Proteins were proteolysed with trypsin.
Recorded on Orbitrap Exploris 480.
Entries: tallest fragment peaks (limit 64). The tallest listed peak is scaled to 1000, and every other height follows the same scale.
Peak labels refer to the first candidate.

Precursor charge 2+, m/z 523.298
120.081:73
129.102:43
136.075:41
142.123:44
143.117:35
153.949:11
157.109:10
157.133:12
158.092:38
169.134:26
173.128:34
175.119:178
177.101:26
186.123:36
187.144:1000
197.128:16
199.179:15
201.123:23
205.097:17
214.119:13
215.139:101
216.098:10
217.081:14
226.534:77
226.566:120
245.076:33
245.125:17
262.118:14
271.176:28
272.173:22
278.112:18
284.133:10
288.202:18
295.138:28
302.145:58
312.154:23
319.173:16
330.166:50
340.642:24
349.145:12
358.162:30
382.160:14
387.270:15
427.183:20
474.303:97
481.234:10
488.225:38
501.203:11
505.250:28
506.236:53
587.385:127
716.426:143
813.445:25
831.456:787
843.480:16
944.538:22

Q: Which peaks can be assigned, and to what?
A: 175.119 (y1), 288.202 (y2), 387.270 (y3), 474.303 (y4), 587.385 (y5), 716.426 (y6), 831.456 (y7), 944.538 (y8), 215.139 (b2), 330.166 (b3), 157.109 (y1-H2O), 158.092 (y1-NH3), 271.176 (y2-NH3), 813.445 (y7-H2O), 197.128 (b2-H2O), 312.154 (b3-H2O), 187.144 (a2), 173.128 (int LS-CO), 201.123 (int LS), 217.081 (int DE-CO), 245.076 (int DE), 358.162 (int IDE)

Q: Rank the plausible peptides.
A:
1. TIDELSVLR 99%

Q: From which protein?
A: 4Fe-4S dicluster domain-containing protein (CBS1_09600, A0ABX5QU33), residues 528 to 536.

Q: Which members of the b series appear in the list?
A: b2 and b3.

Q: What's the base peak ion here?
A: Peak m/z 187.144 -> a2: the first 2 residues (TI), charge 1+, minus CO.